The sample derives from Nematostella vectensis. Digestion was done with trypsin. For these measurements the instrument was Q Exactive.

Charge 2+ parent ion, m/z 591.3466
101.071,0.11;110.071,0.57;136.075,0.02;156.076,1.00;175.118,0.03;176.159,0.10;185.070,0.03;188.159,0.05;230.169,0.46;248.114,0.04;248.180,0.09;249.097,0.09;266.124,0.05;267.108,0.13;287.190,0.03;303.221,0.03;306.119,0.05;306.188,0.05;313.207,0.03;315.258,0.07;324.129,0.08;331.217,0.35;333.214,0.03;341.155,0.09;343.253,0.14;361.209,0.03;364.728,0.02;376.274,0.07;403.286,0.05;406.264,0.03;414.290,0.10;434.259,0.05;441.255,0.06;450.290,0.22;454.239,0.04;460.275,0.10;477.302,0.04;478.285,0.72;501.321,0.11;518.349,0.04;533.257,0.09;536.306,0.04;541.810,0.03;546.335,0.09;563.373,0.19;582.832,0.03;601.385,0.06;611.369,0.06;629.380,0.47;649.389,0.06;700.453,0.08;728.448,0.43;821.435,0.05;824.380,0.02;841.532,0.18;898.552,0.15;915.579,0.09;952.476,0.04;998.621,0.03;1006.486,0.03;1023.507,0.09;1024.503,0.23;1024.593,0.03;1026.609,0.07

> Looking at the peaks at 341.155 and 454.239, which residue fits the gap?
Here the gap is 113.084, a match for leucine or isoleucine (L/I) with its residue mass of 113.084.

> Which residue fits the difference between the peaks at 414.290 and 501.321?
The distance between the peaks is 87.031, which fits the residue mass of serine (S), 87.032.

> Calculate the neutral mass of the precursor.
M = (m/z − 1.00728) × 2 = 1180.679 Da.

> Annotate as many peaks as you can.
156.076: y1; 341.155: y3; 454.239: y4; 343.253: b1; 414.290: b2; 501.321: b3; 629.380: b4; 728.448: b5; 841.532: b6; 898.552: b7; 1026.609: b8; 266.124: y2-H2O; 267.108: y2-NH3; 324.129: y3-NH3; 611.369: b4-H2O; 315.258: a1; 601.385: a4; 700.453: a5; 998.621: a8; 582.832: p-NH3 2+; 101.071: immonium Q; 110.071: immonium H; 230.169: tag ion

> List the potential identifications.
[TMT6plex]-IASQVLGQH
Estimated confidence: confident, 99%